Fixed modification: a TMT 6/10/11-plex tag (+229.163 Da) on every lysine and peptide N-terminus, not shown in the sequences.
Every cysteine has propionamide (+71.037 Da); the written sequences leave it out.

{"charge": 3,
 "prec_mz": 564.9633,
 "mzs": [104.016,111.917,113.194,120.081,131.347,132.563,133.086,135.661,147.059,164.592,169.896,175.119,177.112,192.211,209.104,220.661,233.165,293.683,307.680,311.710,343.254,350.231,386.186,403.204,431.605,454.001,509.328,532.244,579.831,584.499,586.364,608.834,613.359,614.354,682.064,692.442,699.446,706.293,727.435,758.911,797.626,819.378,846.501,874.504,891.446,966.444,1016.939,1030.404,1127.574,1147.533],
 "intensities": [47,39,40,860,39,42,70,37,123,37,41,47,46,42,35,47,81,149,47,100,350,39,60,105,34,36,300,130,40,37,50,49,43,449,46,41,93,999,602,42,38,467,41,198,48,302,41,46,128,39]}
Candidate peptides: {"LPCIFICENNR": "99%"}
Theoretical neutral mass: 1691.8690 Da
Share of listed intensity explained: 67%
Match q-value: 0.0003
Protein: Pyruvate dehydrogenase E1 component subunit alpha, somatic form, mitochondrial (Pdha1, P35486)
Protein positions: 216-226
Order not fixed by the main ion series: P2-C3
Ions assigned:
m/z 706.29: y5
m/z 120.08: imm F
m/z 727.44: b4
m/z 819.38: y6
m/z 614.35: b3
m/z 343.25: b1
m/z 966.44: y7
m/z 874.50: b5
m/z 532.24: y4
m/z 403.20: y3
m/z 699.45: a4
m/z 175.12: y1

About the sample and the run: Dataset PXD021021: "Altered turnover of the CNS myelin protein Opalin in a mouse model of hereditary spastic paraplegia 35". Derived from Mus musculus. The sample: material: brain myelin; mixed conditions: wild type and FA2H knockout at 6, 13 and 17 months. The digesting enzyme was trypsin. Mass spectrometer used: LTQ Orbitrap Velos. Charge deconvolution was applied to those fragments whose charge was readable.